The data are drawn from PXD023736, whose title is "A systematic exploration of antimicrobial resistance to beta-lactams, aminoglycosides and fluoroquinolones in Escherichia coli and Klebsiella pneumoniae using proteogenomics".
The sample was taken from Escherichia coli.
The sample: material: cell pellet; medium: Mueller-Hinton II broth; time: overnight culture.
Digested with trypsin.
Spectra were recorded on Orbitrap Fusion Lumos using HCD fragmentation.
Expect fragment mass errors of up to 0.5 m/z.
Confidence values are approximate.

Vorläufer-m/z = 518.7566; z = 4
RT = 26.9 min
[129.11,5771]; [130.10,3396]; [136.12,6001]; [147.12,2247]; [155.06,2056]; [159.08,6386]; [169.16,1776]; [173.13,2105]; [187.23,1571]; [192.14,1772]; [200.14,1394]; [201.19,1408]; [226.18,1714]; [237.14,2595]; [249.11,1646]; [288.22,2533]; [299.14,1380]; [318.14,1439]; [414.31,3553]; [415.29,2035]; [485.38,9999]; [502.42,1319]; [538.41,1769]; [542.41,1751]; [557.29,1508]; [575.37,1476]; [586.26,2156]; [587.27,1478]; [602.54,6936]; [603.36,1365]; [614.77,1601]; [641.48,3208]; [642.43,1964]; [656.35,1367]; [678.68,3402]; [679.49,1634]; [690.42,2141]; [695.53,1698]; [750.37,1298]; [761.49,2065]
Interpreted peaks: [(147.12, "y(1) +K"), (575.37, "y(6)"), (288.22, "y(6)(2+)"), (690.42, "y(7) +D"), (761.49, "y(8) +A"), (538.41, "y(11)(2+) +ADK"), (602.54, "y(13)(2+) +GA"), (695.53, "y(14)(2+) +W"), (656.35, "b(12)(2+)"), (129.11, "y(1)-H2O"), (200.14, "y(2)-H2O"), (201.19, "y(2)-NH3"), (557.29, "y(6)-H2O"), (237.14, "a(2)"), (136.12, "immonium Y"), (159.08, "immonium W")]
Interpretation: YTYLAAWGAADKADGGDKAK (prob. 99%)
Mods: none
Formula: C93H138N24O30
Matched intensity: 46%
Bonds covered: 7 of 19
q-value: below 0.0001
Stretches of unproven order: Y1-A6, G8-A9, A10-K12, G15-A19